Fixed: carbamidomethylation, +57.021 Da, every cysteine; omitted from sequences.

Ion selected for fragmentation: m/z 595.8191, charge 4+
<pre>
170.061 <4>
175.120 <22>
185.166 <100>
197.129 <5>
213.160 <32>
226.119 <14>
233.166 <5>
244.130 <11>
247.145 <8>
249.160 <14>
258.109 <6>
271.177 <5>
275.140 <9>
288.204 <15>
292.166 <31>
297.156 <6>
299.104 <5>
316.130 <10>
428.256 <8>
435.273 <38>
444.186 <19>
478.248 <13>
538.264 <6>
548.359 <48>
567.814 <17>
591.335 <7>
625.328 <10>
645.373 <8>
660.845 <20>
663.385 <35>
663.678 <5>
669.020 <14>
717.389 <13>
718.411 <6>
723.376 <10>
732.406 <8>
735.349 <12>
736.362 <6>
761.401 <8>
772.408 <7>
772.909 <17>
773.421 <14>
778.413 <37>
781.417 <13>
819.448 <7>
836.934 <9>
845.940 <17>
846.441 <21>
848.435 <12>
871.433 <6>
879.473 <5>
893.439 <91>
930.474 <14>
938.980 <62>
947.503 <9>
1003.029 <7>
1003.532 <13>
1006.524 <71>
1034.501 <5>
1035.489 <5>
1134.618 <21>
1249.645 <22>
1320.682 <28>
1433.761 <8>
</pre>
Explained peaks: y1 +R (175.120); y2 +I (288.204); y3 +F (435.273); y4 +L (548.359); y5 +D (663.385); y6 +D (778.413); y7 +D (893.439); y8 +L (1006.524); y9 +K (1134.618); y9++ (567.814); y10 +D (1249.645); y10++ (625.328); y11 +A (1320.682); y11++ (660.845); y12 +I (1433.761); y12++ (717.389); y13++ +Q (781.417); y14++ +E (845.940); y15++ +W (938.980); y16++ +K (1003.029); y16+++ (669.020); y17+++ +Y (723.376); b2 +VL (213.160); b6 (819.448); b7 +Q (947.503); y2-NH3 (271.177); y5-H2O (645.373); y13-H2O++ (772.408); y13-NH3++ (772.909); y14-H2O++ (836.934); b7-NH3 (930.474); a2 (185.166); internal DK (244.130); internal EQ (258.109); internal YK (292.166); internal WE (316.130); internal WEQ (444.186); internal YKW (478.248); internal LYKW (591.335); y14++ isotope (846.441); y16++ isotope (1003.532)
Rank 1: VLYKWEQIADKLDDDLFIR
ID confidence: near certain, 99%
Other possibilities: none in contention
Calculated monoisotopic mass: 2379.2474 Da; Error: -0.1 ppm; Intensity explained: 85%; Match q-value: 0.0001; Residues whose order the peaks leave open: V1-L2

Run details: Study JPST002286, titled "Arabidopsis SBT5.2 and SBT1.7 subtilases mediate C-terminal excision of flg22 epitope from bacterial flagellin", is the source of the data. Experimental condition: organism: Arabidopsis thaliana; strain: Columbia; material: submerged culture medium; genotype: wild type; medium: B5 liquid medium with 1% sucrose; extract: Lys-C/trypsin digest. Proteins were digested with trypsin. Data were collected with HCD fragmentation on Q Exactive.